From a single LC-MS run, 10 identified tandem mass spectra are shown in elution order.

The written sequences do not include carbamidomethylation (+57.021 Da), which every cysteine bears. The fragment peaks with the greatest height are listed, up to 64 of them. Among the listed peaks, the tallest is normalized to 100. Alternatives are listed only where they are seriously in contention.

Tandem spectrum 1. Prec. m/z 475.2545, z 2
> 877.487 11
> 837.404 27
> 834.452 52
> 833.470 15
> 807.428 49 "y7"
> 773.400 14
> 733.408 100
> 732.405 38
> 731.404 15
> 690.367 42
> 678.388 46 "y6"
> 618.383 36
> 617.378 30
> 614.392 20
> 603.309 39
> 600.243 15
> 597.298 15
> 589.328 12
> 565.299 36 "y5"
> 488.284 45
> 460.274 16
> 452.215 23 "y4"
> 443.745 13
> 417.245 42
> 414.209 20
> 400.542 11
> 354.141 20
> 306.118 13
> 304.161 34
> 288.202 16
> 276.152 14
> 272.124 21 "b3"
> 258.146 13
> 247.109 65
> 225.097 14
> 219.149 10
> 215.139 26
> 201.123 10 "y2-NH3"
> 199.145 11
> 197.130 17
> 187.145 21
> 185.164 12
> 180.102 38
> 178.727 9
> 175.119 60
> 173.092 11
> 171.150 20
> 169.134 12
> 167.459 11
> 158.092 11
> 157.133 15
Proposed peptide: AAELIM[Oxidation]SAK
Posterior probability: 0.90
Could also be: n/a

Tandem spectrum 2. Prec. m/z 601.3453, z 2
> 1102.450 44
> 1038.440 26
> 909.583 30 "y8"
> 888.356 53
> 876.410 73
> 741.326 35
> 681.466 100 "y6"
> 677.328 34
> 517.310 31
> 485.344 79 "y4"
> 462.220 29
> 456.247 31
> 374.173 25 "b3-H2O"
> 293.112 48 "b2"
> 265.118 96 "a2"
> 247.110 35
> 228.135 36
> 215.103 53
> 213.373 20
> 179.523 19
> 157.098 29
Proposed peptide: EYVEPVPIKK
Posterior probability: 0.90
Could also be: n/a

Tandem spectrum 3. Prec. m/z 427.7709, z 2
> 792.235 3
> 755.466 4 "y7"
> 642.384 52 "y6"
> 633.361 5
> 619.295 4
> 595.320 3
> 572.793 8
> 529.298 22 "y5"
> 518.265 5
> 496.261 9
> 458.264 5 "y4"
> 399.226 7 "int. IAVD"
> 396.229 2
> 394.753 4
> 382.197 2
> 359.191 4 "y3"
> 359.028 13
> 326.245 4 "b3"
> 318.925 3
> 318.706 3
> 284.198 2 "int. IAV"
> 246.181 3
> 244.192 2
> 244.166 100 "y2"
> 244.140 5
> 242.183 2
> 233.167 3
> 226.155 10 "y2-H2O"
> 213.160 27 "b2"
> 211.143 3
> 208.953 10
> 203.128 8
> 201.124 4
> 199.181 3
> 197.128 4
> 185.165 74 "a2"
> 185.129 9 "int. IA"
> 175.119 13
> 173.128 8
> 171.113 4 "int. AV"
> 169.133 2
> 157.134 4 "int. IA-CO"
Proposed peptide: VIIAVDPK
Posterior probability: 0.99
Could also be: n/a

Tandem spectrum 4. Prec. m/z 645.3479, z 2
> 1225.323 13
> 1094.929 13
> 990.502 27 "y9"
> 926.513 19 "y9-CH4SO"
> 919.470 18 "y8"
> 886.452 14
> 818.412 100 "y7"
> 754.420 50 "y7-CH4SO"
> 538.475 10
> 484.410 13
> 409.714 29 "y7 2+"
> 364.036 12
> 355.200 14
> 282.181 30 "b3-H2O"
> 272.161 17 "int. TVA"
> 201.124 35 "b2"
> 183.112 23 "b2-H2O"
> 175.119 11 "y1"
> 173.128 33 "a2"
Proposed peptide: VTVATPTLM[Oxidation]NAR
Posterior probability: 0.90
Could also be: n/a

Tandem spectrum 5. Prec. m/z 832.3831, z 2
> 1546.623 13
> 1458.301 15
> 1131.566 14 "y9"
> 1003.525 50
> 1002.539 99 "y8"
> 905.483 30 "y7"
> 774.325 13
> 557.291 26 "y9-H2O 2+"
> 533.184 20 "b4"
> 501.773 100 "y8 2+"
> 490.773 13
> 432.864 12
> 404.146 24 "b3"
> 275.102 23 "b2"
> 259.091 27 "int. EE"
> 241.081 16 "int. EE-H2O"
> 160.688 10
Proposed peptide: [Gln->pyro-Glu]-QYEEEPPENYKVR
Posterior probability: 0.90
Could also be: n/a

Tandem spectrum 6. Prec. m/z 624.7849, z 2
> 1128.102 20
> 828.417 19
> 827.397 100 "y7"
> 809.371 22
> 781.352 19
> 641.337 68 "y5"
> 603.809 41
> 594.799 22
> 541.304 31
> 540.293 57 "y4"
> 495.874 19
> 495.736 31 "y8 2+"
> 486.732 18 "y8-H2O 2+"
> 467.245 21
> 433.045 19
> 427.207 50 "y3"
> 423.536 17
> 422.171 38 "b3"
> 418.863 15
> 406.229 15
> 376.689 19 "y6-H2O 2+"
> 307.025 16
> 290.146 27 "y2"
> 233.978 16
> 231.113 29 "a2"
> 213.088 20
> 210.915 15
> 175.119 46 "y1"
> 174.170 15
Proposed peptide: [Gln->pyro-Glu]-QFYGETIHDR
Posterior probability: 0.99
Could also be: n/a

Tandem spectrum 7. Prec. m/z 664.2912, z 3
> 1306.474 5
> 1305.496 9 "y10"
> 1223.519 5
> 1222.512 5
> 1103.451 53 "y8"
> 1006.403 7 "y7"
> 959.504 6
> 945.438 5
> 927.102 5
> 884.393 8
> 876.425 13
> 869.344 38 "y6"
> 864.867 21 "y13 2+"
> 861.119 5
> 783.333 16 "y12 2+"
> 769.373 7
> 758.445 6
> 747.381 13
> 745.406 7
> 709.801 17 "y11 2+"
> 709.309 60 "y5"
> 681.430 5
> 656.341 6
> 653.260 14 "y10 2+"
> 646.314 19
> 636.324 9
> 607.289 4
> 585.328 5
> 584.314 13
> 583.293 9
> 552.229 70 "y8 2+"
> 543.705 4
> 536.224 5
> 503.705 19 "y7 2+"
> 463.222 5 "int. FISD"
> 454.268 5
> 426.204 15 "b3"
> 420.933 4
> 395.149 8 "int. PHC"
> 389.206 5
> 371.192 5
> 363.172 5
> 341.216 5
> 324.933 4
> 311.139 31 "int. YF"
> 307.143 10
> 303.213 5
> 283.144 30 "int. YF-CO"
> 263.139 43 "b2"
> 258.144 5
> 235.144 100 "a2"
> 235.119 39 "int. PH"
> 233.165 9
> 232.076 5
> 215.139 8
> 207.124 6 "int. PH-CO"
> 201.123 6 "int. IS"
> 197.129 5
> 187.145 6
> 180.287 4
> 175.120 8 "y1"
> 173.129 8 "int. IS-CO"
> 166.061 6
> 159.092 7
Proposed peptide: YVYFISDPHCPYCNR
Posterior probability: 0.99
Could also be: n/a
Probable second peptide in the scan: RLQEGYECADWYICK, 3+, precursor 664.30. Ions: y2 307.143, y4 583.293, b5 584.314, b6 747.381, y5 769.373, b7 876.425, y6 884.393, b10 1222.512

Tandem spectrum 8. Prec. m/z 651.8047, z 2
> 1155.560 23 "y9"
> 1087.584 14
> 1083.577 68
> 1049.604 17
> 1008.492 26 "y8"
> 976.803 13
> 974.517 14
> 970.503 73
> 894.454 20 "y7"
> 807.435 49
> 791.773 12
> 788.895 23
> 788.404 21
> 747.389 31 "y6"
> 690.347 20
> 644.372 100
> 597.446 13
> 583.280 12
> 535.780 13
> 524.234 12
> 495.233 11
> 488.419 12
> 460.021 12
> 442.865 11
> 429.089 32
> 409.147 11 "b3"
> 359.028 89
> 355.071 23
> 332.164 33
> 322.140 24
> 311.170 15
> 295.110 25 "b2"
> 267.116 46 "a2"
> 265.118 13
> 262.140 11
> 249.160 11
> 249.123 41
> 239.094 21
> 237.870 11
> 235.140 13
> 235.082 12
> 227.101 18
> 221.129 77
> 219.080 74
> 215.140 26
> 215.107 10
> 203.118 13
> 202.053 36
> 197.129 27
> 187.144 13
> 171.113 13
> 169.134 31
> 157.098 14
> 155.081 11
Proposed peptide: M[Oxidation]FNFTEEQIK
Posterior probability: 0.90
Could also be: n/a
Probable second peptide in the scan: AM[Oxidation]IYYPLTTGR, 2+, precursor 651.33. Ions: b2 219.080, b3 332.164, y6 644.372, y7 807.435, y9 1083.577

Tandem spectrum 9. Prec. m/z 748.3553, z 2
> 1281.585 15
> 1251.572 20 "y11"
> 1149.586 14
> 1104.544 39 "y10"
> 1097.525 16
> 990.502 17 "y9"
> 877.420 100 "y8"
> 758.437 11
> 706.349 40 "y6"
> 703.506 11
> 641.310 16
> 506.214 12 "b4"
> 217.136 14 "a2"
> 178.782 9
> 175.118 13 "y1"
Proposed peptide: IMM[Oxidation]NIGNPESAFR
Posterior probability: 0.95
Could also be: n/a

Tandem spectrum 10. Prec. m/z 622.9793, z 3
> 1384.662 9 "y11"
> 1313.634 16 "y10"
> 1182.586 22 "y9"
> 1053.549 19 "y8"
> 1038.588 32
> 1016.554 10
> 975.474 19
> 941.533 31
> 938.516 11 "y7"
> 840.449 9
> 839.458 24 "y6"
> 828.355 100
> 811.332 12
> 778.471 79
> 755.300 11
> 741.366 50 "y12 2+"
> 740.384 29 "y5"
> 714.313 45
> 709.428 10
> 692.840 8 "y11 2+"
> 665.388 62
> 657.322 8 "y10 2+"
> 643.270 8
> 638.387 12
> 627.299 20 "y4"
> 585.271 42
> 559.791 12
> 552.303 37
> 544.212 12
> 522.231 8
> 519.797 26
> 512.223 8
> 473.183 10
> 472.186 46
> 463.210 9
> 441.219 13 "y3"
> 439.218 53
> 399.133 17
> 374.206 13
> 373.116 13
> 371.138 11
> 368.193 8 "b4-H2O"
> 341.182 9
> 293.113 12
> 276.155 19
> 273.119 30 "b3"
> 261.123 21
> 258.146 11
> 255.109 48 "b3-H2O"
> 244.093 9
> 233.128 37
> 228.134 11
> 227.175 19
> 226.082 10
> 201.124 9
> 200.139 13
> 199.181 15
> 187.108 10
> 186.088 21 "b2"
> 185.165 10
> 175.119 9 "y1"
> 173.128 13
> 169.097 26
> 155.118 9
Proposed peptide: ANSIPAMEDVVLWHER
Posterior probability: 0.99
Could also be: n/a

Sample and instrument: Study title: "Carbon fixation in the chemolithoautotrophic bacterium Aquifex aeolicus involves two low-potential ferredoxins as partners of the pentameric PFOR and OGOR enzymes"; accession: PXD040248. Material from Aquifex aeolicus was analysed. The sample: strain: VF5; material: cells; medium: SME mineral medium with H2/CO2 and thiosulfate; time: late exponential phase; extract: soluble fraction. Proteolysis: trypsin. Precursors were fragmented using HCD; instrument: Q Exactive.